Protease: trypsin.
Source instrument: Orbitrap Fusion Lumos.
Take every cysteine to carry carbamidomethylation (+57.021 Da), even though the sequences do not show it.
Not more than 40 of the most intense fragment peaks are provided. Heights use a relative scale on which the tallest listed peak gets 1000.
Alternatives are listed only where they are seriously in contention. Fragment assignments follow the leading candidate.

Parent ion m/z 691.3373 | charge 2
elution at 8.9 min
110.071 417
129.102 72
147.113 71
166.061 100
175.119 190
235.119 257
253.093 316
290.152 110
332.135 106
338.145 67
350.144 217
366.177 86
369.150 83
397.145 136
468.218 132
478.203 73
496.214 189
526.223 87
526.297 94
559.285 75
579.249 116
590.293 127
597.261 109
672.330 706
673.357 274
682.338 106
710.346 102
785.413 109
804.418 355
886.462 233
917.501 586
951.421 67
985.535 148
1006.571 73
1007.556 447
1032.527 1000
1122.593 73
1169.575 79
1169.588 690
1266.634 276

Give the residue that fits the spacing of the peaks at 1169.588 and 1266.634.
A residue mass of 97.053, that of proline (P), matches the observed gap of 97.046.

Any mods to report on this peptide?
Negative.

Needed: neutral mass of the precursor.
First m/z − 1.00728, then × 2: 1380.660 Da.

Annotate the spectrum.
175.119: y1 | 804.418: y6 | 917.501: y7 | 1032.527: y8 | 1169.588: y9 | 1266.634: y10 | 350.144: b3 | 332.135: b3-H2O | 235.119: PH internal | 253.093: HD internal | 366.177: HDL internal | 110.071: imm(H)

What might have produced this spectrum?
DPHDLMFTIHR (firm, 99%)

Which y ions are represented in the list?
y1, y6, y7, y8, y9 and y10.